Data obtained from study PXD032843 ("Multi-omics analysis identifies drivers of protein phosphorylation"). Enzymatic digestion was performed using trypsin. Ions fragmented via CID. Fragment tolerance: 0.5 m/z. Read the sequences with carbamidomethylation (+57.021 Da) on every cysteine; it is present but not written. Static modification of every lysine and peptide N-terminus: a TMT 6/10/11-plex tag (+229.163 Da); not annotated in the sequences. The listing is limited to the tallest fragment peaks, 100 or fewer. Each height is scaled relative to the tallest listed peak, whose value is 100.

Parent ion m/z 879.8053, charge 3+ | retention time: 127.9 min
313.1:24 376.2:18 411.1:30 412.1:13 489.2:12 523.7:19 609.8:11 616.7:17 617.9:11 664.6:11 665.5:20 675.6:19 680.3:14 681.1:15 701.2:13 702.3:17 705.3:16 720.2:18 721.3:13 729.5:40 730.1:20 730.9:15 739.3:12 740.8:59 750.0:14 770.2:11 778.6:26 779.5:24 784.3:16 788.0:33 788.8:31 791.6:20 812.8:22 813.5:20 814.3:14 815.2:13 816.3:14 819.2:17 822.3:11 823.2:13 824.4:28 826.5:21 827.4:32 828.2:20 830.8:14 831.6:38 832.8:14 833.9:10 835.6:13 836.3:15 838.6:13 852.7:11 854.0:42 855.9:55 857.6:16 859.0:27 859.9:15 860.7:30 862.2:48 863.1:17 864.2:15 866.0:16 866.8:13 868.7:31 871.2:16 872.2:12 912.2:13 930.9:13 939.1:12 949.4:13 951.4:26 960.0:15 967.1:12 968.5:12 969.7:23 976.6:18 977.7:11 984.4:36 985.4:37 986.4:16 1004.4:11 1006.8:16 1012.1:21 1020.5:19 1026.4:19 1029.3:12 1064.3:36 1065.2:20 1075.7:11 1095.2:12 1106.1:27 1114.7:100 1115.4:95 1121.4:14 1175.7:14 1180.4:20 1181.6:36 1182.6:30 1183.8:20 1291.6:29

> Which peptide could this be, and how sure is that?
1. T[+79.9663]PPDTELHQEPVPADLVLK, probability 85%
2. TPPDT[+79.9663]ELHQEPVPADLVLK, probability 10%
The doubt is over which residue is modified.

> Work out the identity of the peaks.
376.2 -> y1 | 411.1 -> b1 | 489.2 -> y2 | 680.3 -> b10-H3PO4²⁺ | 702.3 -> b4-H2O | 729.5 -> b10²⁺ | 788.0 -> y12²⁺ | 827.4 -> b12²⁺ | 976.6 -> b16-H3PO4²⁺ | 984.4 -> y7

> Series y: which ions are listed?
y1, y2, y7 and y12.

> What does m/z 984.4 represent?
Peak at m/z 984.4, assigned y7: the last 7 residues (PADLVLK), charge 1+.

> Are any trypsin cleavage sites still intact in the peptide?
There are none.